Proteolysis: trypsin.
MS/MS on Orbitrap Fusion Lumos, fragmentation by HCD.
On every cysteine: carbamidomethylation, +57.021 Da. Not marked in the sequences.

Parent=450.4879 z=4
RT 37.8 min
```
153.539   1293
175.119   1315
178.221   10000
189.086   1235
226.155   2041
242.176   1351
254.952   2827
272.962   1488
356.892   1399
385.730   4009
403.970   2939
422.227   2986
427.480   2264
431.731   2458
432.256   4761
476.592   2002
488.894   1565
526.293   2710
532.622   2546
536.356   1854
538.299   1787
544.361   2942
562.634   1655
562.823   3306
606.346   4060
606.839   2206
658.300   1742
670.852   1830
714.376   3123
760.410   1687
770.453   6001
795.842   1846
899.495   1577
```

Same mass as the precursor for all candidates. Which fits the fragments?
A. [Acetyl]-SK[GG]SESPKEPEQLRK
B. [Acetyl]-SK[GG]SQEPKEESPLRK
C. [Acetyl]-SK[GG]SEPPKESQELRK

A
b and y ions that find a matching peak: 9 for A, 4 for B and 4 for C.

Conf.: firm, 99%
Fragment annotation:
  544.361 y4
  770.453 y6
  385.730 y6 2+
  899.495 y7
  562.823 y9 2+
  606.346 y10 2+
  670.852 y11 2+
  714.376 y12 2+
  476.592 y12 3+